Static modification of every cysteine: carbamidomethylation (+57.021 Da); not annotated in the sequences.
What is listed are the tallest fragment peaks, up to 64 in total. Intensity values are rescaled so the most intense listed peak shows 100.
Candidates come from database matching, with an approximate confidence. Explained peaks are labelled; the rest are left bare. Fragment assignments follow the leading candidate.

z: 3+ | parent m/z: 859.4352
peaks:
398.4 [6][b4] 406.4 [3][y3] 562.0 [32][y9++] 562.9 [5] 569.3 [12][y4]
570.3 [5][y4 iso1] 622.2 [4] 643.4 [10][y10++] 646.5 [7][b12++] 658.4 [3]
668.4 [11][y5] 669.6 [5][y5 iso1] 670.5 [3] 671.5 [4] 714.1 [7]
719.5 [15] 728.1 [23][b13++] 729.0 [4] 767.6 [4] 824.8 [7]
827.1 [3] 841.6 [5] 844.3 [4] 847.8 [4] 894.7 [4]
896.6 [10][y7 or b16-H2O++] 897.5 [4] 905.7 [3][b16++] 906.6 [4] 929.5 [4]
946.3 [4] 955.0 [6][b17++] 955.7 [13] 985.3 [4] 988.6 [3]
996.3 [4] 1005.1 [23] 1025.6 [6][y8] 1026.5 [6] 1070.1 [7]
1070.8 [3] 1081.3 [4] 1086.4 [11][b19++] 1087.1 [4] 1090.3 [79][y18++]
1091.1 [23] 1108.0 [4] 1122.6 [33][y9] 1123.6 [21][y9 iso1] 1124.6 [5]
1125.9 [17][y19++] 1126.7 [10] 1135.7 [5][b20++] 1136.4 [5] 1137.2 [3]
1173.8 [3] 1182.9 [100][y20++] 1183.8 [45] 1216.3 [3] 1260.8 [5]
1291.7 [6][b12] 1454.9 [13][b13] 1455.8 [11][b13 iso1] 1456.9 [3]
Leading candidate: VINAPIFHVNADYPEEVVYVCK
Match confidence: firm, 99%
Modified residues: only the fixed ones
Chemical formula: C119H178N28O34S
Precursor error: +2.2 ppm
Cleavages seen: 11 of 21
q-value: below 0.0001
Precursor neutral mass: 2575.284 Da

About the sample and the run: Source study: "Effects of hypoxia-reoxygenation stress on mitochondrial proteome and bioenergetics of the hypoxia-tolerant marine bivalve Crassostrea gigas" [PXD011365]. The analysed material came from Magallana gigas. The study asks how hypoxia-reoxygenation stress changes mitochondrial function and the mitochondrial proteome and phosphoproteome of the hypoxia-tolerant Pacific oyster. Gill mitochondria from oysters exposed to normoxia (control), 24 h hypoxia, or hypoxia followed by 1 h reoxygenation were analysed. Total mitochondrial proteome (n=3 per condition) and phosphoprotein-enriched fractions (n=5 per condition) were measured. Experimental condition: material: gill mitochondria; extract: phosphoprotein-enriched mitochondrial proteins. The proteins were cleaved with trypsin. Low-resolution MS/MS; allow 0.5 m/z on fragment masses.